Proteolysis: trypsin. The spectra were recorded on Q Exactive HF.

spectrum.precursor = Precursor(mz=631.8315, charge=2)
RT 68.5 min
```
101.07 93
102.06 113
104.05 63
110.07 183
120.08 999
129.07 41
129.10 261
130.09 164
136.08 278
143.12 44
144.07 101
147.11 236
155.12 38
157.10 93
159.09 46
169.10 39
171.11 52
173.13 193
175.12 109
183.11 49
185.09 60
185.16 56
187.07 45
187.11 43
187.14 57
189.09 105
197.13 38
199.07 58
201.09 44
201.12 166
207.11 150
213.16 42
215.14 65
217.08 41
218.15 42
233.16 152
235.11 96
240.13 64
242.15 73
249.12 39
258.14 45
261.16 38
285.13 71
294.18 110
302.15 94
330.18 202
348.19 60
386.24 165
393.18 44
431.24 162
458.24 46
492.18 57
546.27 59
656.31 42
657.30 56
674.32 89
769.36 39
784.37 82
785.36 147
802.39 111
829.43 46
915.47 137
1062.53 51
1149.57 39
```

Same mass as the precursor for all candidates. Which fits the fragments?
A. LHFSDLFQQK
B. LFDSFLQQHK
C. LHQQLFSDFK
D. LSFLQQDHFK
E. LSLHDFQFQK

D (LSFLQQDHFK). Number of matched b and y ions: 2 for A, 3 for B, 3 for C, 12 for D and 4 for E.

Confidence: 99%
Fragment annotation:
y1: 147.11
y2: 294.18
y3: 431.24
y4: 546.27
y5: 674.32
y6: 802.39
y7: 915.47
y7²⁺: 458.24
y8: 1062.53
y9: 1149.57
b2: 201.12
b3: 348.19
y1-H2O: 129.10
y1-NH3: 130.09
y5-H2O: 656.31
y5-NH3: 657.30
y6-H2O: 784.37
y6-NH3: 785.36
y6-NH3²⁺: 393.18
b2-H2O: 183.11
b3-H2O: 330.18
a2: 173.13
SF-CO internal: 207.11
FL-CO internal: 233.16
SF internal: 235.11
LQ internal: 242.15
FL internal: 261.16
HF internal: 285.13
Q immonium: 101.07
H immonium: 110.07
F immonium: 120.08